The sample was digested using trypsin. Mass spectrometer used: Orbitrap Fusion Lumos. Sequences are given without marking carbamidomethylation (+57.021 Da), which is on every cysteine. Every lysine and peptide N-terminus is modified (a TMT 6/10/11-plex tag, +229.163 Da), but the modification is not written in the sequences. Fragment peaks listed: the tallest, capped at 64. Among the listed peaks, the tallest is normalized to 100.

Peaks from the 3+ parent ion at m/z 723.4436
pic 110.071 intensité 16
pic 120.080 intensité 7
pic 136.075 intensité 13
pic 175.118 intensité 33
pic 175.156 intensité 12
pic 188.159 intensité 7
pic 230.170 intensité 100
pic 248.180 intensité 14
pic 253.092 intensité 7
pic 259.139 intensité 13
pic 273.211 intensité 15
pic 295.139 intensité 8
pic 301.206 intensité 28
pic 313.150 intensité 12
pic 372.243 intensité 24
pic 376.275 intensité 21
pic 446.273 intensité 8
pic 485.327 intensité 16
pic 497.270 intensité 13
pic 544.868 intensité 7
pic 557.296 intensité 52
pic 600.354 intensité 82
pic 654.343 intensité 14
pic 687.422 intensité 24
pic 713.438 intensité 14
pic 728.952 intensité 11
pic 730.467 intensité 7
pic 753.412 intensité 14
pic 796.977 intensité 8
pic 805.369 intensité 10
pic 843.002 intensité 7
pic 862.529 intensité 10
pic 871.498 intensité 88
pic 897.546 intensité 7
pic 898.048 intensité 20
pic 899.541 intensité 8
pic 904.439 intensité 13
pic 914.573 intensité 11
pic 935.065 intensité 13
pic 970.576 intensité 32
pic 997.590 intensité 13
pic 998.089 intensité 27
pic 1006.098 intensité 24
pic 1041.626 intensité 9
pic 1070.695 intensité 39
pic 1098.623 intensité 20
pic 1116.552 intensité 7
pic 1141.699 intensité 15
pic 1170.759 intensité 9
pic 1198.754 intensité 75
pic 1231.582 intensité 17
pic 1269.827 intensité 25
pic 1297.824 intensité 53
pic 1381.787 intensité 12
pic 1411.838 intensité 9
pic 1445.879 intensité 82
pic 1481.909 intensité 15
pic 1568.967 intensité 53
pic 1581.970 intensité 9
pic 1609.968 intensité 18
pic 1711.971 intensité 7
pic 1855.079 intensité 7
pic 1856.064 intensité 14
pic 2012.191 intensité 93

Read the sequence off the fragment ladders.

The precursor ion (m/z 723.4436, charge 3+) has a neutral mass of 2167.309 Da.

y series, read from the C-terminus, beginning at water plus a proton (19.018):
y1 175.118: +156.100 = R
y ion 446.273: +271.155 = an open gap
y ion 871.498: +425.225 = an open gap
y ion 970.576: +99.078 = V
y ion 1098.623: +128.047 = Q
y ion 1568.967: +470.344 = a mass that would fit K(+229.16) + L/I
From the end of the y ladder to the whole peptide (MH+): 599.35 = an open gap

We read the b series from the N-terminus, starting from a proton (1.007):
b1 301.206: +300.199 = A with the terminal +229.16
b2 372.243: +71.037 = A
b3 485.327: +113.084 = L/I
b4 600.354: +115.027 = D
b5 713.438: +113.084 = L/I
b6 1070.695: +357.257 = K(+229.16)
b7 1198.754: +128.059 = Q
b8 1297.824: +99.070 = V
b10 1481.909: +184.085 = a mass that would fit P + S
b11 1609.968: +128.059 = Q

Given the precursor mass, the b ion at 1609.968 and the y ion at 446.273 break bonds that are 113.08 apart: L/I

So far the sequence reads AALDLKQV<184.085>QL<271.155>R, with masses in place of the unread parts. Any L could be I.

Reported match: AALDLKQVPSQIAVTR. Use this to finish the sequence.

- PS: calculated 184.085, observed 184.085
- AVT: calculated 271.153, observed 271.155
Calculated mass 2167.309 Da; observed 2167.309 Da.

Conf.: secure, 99%
Fragment assignments:
| m/z | ion |
|---|---|
| 175.118 | y(1) |
| 230.170 | whole tag |
| 259.139 | y(2)-NH3 |
| 273.211 | a(1) |
| 295.139 | int. PSQ-H2O |
| 301.206 | b(1) |
| 313.150 | int. PSQ |
| 372.243 | b(2) |
| 446.273 | y(4) |
| 485.327 | b(3) |
| 497.270 | int. PSQIA |
| 600.354 | b(4) |
| 713.438 | b(5) |
| 796.977 | b(11)-NH3++ |
| 871.498 | y(8) |
| 897.546 | b(13)++ |
| 970.576 | y(9) |
| 1070.695 | b(6) |
| 1098.623 | y(10) |
| 1170.759 | a(7) |
| 1198.754 | b(7) |
| 1269.827 | a(8) |
| 1297.824 | b(8) |
| 1481.909 | b(10) |
| 1568.967 | y(12) |
| 1581.970 | a(11) |
| 1609.968 | b(11) |